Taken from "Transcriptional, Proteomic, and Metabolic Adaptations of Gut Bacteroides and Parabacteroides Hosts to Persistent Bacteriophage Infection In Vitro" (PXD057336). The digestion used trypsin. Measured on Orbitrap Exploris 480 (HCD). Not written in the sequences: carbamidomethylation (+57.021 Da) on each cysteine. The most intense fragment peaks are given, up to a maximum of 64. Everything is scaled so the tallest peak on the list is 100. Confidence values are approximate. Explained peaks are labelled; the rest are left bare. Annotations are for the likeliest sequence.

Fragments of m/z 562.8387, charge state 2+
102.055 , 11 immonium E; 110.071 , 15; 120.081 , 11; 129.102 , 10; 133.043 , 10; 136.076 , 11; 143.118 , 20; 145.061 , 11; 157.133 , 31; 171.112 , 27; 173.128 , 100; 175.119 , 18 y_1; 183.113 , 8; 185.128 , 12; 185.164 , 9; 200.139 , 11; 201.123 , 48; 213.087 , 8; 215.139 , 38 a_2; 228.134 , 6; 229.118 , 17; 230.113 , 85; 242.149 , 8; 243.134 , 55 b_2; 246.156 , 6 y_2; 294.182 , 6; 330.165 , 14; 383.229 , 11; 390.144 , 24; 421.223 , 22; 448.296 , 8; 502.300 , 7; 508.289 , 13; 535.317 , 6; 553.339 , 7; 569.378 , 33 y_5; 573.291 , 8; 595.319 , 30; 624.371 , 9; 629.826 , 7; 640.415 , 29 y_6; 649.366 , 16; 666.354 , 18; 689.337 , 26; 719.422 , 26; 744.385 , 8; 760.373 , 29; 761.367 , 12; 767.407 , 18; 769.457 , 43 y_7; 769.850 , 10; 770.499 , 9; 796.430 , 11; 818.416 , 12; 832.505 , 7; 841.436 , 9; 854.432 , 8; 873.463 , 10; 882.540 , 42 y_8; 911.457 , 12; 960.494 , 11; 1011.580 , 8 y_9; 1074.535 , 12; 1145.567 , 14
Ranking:
1. LEIEAPLIAR, high
Precursor error: +2.4 ppm
Bonds covered: 7 of 9
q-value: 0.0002
Precursor neutral mass: 1123.663 Da
Residues the ladder does not order: P6-I8
Likely also present: LALHGLNLSTASGYLR, charge 3, m/z 562.65; its peaks: b_2 185.128, y_4 508.289, y_5 595.319, y_6 666.354, b_7 719.422, y_7 767.407, b_8 832.505, y_8 854.432